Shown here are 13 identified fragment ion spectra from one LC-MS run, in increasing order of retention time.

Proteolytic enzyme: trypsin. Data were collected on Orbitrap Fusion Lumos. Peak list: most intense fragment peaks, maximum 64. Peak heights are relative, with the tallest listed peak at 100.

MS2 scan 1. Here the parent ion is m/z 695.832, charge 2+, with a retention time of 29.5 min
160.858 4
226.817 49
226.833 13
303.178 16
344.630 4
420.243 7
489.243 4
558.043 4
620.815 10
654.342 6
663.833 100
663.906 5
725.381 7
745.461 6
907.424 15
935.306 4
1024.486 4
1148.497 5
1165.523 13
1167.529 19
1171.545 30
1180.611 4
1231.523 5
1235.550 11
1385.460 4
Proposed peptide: [TMTpro]-DYAASM[Oxidation]EQR, probability 90%
Identified fragments:
mz,ion
303.178,y2
420.243,b1
654.342,b3
663.833,p-CH4SO^2
725.381,b4
907.424,y8-CH4SO
1024.486,b7-CH4SO

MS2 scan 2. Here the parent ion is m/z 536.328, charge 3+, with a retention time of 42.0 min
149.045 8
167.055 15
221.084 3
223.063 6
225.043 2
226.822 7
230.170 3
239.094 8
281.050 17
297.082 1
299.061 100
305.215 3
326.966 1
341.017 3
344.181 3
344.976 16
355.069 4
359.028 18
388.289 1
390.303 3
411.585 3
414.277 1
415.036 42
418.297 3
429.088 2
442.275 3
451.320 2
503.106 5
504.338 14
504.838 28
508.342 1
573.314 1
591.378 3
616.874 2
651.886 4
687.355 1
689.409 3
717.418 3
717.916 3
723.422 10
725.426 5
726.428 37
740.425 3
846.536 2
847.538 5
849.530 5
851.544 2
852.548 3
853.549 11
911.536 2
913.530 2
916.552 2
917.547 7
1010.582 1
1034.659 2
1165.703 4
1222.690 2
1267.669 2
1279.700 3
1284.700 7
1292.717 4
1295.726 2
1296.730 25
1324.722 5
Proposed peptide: [TMTpro]-HMNIK[TMTpro]VTR, probability 90%
Identified fragments:
mz,ion
305.215,intact tag
344.181,b3^2
414.277,a1
442.275,b1
573.314,b2
616.874,b5^2
687.355,b3
1034.659,y6
1165.703,y7

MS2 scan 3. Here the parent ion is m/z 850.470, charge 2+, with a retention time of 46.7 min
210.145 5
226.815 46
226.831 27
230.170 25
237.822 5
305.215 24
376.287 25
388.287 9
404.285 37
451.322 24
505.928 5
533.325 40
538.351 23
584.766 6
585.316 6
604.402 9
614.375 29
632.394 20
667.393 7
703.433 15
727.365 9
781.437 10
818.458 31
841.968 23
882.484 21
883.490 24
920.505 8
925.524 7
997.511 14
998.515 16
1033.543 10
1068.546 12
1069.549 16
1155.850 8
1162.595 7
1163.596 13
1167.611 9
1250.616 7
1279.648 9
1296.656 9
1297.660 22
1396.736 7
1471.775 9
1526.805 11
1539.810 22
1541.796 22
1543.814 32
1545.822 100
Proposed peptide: [TMTpro]-VEVADTNESK[TMTpro], probability 99%
Identified fragments:
mz,ion
305.215,intact tag
376.287,a1
404.285,b1
451.322,y1
533.325,b2
538.351,y2
604.402,a3
614.375,b3-H2O
632.394,b3
667.393,y3
703.433,b4
781.437,y4
818.458,b5
841.968,p-NH3^2
882.484,y5
997.511,y6
998.515,y6 M+1
1033.543,b7
1068.546,y7
1162.595,b8
1167.611,y8
1279.648,y9-NH3
1296.656,y9

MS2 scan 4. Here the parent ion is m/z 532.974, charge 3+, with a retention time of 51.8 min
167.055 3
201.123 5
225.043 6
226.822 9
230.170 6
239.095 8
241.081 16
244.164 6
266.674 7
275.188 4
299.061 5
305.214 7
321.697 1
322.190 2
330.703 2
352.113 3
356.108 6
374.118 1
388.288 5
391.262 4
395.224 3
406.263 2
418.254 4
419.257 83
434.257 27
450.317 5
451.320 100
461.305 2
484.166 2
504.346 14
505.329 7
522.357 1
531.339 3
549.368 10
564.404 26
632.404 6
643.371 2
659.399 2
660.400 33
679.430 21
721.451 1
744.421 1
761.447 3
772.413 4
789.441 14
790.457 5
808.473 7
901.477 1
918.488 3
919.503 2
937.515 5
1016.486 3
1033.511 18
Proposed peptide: [TMTpro]-NLQEEDIK[TMTpro], probability 99%
Identified fragments:
mz,ion
305.214,intact tag
356.108,int. EED-H2O
374.118,int. EED
391.262,a1
419.257,b1
451.320,y1
504.346,a2
564.404,y2
632.404,a3
643.371,b3-NH3
660.400,b3
679.430,y3
761.447,a4
772.413,b4-NH3
789.441,b4
790.457,y4-H2O
808.473,y4
918.488,b5
919.503,y5-H2O
937.515,y5
1016.486,b6-NH3
1033.511,b6

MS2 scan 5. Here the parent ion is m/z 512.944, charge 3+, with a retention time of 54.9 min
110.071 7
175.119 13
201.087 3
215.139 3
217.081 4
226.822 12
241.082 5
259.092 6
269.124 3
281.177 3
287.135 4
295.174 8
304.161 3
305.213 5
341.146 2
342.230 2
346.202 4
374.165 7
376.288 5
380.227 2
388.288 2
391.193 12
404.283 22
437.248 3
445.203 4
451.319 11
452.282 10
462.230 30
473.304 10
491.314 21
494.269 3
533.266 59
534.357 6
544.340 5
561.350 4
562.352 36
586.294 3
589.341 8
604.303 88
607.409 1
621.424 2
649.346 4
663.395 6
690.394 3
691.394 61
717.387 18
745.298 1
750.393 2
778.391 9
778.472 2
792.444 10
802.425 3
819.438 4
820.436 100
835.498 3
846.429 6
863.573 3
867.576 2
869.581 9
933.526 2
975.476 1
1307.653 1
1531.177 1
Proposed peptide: [TMTpro]-VSAEEIAAASER, probability 99%
Identified fragments:
mz,ion
175.119,y1
201.087,int. AE
217.081,int. SE
241.082,int. EE-H2O
259.092,int. EE
287.135,y2-NH3
304.161,y2
305.213,intact tag
374.165,y3-NH3
376.288,a1
391.193,y3
404.283,b1
445.203,y4-NH3
462.230,y4
473.304,b2-H2O
491.314,b2
533.266,y5
534.357,a3
544.340,b3-H2O
562.352,b3
586.294,y6-H2O
604.303,y6
663.395,a4
691.394,b4
717.387,y7
792.444,a5
802.425,b5-H2O
820.436,b5
846.429,y8
933.526,b6
975.476,y9

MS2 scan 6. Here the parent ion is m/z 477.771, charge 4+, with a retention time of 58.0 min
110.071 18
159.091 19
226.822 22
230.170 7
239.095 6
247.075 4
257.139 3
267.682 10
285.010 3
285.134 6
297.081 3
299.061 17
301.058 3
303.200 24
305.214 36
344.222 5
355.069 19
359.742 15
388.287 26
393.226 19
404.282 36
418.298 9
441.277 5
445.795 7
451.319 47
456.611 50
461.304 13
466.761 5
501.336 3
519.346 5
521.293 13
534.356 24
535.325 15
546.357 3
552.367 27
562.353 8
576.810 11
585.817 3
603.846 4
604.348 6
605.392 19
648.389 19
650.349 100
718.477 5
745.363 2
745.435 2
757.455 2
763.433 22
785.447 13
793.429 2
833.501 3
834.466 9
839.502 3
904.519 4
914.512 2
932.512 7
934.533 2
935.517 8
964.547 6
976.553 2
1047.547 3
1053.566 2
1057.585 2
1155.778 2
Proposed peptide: [TMTpro]-LTEHFHTWTK[TMTpro], probability 99%
Identified fragments:
mz,ion
110.071,immonium H
159.091,immonium W
267.682,y2-H2O^2
305.214,intact tag
393.226,b4^2
418.298,b1
451.319,y1
466.761,b5^2
501.336,b2-H2O
519.346,b2
534.356,y2-H2O
552.367,y2
576.810,b7-H2O^2
585.817,b7^2
648.389,b3
757.455,a4
785.447,b4
839.502,y4
904.519,a5
914.512,b5-H2O
932.512,b5
976.553,y5

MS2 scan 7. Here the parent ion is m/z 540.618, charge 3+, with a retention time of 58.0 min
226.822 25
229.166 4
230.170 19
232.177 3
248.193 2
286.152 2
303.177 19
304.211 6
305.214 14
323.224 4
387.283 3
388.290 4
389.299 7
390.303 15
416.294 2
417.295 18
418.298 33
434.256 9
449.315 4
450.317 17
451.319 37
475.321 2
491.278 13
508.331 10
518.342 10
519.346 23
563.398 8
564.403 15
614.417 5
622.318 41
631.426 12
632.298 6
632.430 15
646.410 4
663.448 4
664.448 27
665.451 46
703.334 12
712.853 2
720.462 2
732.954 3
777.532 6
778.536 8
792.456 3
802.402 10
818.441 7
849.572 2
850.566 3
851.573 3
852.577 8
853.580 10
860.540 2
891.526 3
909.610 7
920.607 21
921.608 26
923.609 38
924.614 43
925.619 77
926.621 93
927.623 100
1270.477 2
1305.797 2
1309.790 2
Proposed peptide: [TMTpro]-EGMPVVADVDQR, probability 90%
Identified fragments:
mz,ion
286.152,y2-NH3
303.177,y2
305.214,intact tag
434.256,b1
491.278,b2
622.318,b3
632.298,y5
703.334,y6
802.402,y7
818.441,b5

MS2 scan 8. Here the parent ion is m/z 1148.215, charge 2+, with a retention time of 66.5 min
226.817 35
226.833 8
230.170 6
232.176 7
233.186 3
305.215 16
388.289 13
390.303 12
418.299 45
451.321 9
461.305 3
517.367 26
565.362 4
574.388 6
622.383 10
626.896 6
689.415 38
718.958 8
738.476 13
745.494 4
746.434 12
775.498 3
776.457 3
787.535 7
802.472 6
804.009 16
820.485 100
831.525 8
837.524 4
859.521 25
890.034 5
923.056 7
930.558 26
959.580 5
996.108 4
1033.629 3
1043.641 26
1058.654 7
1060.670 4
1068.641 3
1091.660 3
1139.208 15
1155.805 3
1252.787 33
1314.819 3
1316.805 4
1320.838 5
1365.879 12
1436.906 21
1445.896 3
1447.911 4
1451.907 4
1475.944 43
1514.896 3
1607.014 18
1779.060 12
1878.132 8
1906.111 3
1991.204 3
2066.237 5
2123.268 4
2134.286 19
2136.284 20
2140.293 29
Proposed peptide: [TMTpro]-IVGDGIAIK[TMTpro]PTGNK[TMTpro], probability 99%
Identified fragments:
mz,ion
305.215,intact tag
390.303,a1
418.299,b1
451.321,y1
517.367,b2
565.362,y2
574.388,b3
622.383,y3
689.415,b4
718.958,y8^2
738.476,b9^2
746.434,b5
775.498,y9^2
802.472,y5-H2O
804.009,y10^2
820.485,y5
831.525,a6
837.524,b11^2
859.521,b6
890.034,y12^2
923.056,b13^2
930.558,b7
1043.641,b8
1139.208,p-H2O^2
1252.787,y6
1365.879,y7
1436.906,y8
1475.944,b9
1607.014,y10
1779.060,y12
1878.132,y13

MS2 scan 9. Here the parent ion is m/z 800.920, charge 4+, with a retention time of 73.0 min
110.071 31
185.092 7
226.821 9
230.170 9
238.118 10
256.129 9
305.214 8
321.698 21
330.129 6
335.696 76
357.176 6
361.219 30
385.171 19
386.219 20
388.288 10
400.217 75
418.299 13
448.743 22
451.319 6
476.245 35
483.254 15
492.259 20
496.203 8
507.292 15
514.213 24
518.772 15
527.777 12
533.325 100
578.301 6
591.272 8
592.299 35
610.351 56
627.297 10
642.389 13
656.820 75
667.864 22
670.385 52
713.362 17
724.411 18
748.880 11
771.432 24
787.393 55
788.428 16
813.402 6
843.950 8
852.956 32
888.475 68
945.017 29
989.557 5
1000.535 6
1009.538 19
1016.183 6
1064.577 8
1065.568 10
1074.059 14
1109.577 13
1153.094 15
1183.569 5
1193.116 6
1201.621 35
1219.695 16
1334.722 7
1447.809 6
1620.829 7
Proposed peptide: [TMTpro]-LDHEPSAEEIAEQLDK[TMTpro]PVDDVSR, probability 99%
Identified fragments:
mz,ion
110.071,immonium H
185.092,int. PS
238.118,int. PSA-H2O
256.129,int. PSA
305.214,intact tag
330.129,int. AEE
335.696,b3^2
357.176,int. QLD
361.219,y3
385.171,int. EPSA
400.217,b4^2
418.299,b1
448.743,b5^2
476.245,y4
483.254,b6-H2O^2
492.259,b6^2
514.213,int. PSAEE
518.772,b7-H2O^2
527.777,b7^2
533.325,b2
591.272,y5
592.299,b8^2
610.351,y8^2
627.297,int. PSAEEI
642.389,a3
656.820,b9^2
667.864,y9^2
670.385,b3
713.362,b10^2
724.411,y10^2
748.880,b11^2
787.393,y7
788.428,y11^2
813.402,b12^2
843.950,y12-H2O^2
852.956,y12^2
888.475,y13^2
945.017,y14^2
1000.535,y15-H2O^2
1009.538,y15^2
1074.059,y16^2
1109.577,y17^2
1153.094,y18^2
1193.116,y19-NH3^2
1201.621,y19^2
1219.695,y8
1334.722,y9
1447.809,y10

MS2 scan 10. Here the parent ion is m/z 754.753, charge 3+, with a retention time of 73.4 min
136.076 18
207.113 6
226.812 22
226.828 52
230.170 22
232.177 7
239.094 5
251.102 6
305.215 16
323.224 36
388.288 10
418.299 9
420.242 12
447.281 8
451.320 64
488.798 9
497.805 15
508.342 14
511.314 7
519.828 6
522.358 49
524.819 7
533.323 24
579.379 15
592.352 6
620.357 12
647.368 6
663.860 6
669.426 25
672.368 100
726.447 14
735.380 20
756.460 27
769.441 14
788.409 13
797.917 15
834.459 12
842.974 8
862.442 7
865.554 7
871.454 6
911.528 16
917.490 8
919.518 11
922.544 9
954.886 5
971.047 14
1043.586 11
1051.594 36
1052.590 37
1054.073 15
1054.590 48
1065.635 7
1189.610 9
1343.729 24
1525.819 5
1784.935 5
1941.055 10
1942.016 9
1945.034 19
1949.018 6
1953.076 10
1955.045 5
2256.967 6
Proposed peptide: [TMTpro]-RFATITAYDYSFAK[TMTpro], probability 99%
Identified fragments:
mz,ion
136.076,immonium Y
305.215,intact tag
447.281,b5^2
451.320,y1
488.798,b6-H2O^2
497.805,b6^2
522.358,y2
533.323,b7^2
663.860,b9-NH3^2
669.426,y3
672.368,b9^2
756.460,y4
788.409,b11-H2O^2
862.442,b12-NH3^2
919.518,y5
1065.635,b7
1343.729,b9

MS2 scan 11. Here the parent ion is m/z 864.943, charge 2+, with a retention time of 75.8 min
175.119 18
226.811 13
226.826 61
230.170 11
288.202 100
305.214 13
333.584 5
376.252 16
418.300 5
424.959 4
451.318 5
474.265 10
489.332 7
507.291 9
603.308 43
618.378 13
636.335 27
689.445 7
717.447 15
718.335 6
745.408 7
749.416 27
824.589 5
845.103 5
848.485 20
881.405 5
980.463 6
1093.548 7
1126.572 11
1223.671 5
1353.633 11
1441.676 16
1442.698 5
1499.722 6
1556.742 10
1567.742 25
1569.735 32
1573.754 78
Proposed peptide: [TMTpro]-AMEIVYDEADLR, probability 99%
Identified fragments:
mz,ion
175.119,y1
288.202,y2
305.214,intact tag
376.252,b1
474.265,y4
507.291,b2
603.308,y5
636.335,b3
718.335,y6
749.416,b4
848.485,b5
881.405,y7
980.463,y8
1093.548,y9
1126.572,b7
1353.633,y11
1441.676,b10

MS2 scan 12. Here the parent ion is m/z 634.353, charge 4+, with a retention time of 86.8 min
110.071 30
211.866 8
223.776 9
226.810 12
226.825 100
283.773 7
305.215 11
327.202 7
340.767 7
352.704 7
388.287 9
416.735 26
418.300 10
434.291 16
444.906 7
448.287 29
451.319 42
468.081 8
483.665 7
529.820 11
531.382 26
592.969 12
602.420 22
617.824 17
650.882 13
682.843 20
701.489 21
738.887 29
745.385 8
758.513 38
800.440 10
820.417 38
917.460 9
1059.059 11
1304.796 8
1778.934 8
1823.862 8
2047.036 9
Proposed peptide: [TMTpro]-LLAVGHYLESTVDIAESTRR, probability 90%
Identified fragments:
mz,ion
110.071,immonium H
305.215,intact tag
416.735,y7^2
418.300,b1
448.287,b6^2
529.820,b7^2
531.382,b2
592.969,y15^3
602.420,b3
617.824,y11^2
650.882,b9^2
701.489,b4
738.887,y13^2
758.513,b5
820.417,y14^2
917.460,y16^2
1059.059,y19^2

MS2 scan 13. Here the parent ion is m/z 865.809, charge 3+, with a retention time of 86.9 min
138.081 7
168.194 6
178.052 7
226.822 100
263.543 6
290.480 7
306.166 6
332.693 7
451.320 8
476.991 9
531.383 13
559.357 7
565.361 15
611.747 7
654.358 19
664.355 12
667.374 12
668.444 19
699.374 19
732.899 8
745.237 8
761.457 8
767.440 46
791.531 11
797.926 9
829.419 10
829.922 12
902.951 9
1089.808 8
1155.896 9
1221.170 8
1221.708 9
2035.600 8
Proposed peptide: [TMTpro]-IIHPM[Oxidation]GEIDAMEFLINK[TMTpro], probability 85%
Identified fragments:
mz,ion
451.320,y1
531.383,b2
565.361,y2
668.444,b3
699.374,b10^2
791.531,y4
829.419,b12^2
829.922,b12^2 M+1
902.951,b13^2